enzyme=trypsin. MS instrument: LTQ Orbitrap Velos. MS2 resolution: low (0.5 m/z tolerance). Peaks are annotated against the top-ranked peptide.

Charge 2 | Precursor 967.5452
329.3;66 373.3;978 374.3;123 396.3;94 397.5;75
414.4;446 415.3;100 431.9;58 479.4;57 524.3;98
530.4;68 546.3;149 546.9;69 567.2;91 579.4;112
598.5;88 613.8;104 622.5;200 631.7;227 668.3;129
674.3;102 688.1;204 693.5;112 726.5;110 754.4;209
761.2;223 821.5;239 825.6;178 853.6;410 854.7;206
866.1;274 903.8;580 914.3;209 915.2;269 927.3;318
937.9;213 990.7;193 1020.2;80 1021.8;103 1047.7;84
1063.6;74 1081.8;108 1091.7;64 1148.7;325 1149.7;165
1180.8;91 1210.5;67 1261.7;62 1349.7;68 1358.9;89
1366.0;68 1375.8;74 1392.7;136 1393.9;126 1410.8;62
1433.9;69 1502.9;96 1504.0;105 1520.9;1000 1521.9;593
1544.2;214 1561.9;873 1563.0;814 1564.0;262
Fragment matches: 414.4 is y4, 1081.8 is y10, 1180.8 is y11 +V, 1561.9 is y15, 373.3 is b3 +RTD, 598.5 is b5 +PQ, 754.4 is b7 +GV, 853.6 is b8 +V, 990.7 is b9 +H, 1091.7 is b10 +T, 1392.7 is b13 +STL, 1520.9 is b14 +K, 761.2 is b14^2, 866.1 is b16^2 +PI, 396.3 is y4-18, 1261.7 is b12-18, 1375.8 is b13-17, 1502.9 is b14-18, 726.5 is a7, 825.6 is y8-18 or a8, 374.3 is b3 isotope, 415.3 is y4 isotope, 854.7 is b8 isotope, 1393.9 is b13 isotope, 1521.9 is b14 isotope, 1563.0 is y15 isotope
Leading candidate: RTDPQGVVHTSTLKPIGK
Confidence: 0.99
Monoisotopic mass: 1933.0745 Da; Precursor mass error: +0.7 ppm; Backbone bonds with an ion: 9 of 17; Stretches of unproven order: R1-D3, P4-Q5, G6-V7, S11-L13, P15-I16, G17-K18